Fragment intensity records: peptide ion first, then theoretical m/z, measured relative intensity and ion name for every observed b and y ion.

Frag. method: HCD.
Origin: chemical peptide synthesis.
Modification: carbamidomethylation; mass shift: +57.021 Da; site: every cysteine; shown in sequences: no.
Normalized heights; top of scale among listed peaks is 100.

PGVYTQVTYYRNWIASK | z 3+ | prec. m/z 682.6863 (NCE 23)
147.113 6 y1
155.081 46 b2
234.145 12 y2
254.150 44 b3
305.182 14 y3
417.213 12 b4
418.266 2 y4
518.261 3 b5
519.280 2 y8++
600.812 3 y9++
604.345 1 y5
646.320 4 b6
651.336 9 y10++
664.835 3 b11++
700.870 13 y11++
718.388 2 y6
721.857 3 b12++
745.388 4 b7
764.899 20 y12++
814.896 7 b13++
815.423 62 y13++
846.436 2 b8
871.438 5 b14++
896.954 100 y14++
906.957 8 b15++
946.489 36 y15++
950.473 4 b16++
974.999 77 y16++
1037.553 1 y8
1200.616 1 y9
1301.664 2 y10
1400.732 2 y11
1528.791 1 y12

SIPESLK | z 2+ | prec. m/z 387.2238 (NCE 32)
147.113 49 y1
201.123 19 b2
260.197 25 y2
287.166 44 y5++
347.229 43 y3
427.219 11 b4
476.271 23 y4
573.324 100 y5

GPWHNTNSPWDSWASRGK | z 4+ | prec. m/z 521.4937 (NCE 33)
147.113 19 y1
155.081 14 b2
204.134 7 y2
224.137 2 y4++
259.656 6 y5++
352.696 8 y6++
360.235 4 y3
396.212 15 y7++
397.196 41 y10+++
404.180 8 b7++
426.207 3 y11+++
447.267 41 y4
447.696 11 b8++
453.725 20 y8++
478.220 7 b4
518.305 87 y5
546.765 35 y9++
589.262 3 b10++
592.263 8 b5
595.291 100 y10++
638.807 30 y11++
693.310 9 b6
695.829 7 y12++
704.384 35 y6
791.416 37 y7
803.374 3 y14++
807.353 10 b7
894.385 12 b8
906.443 45 y8
1092.522 16 y9
1189.575 2 y10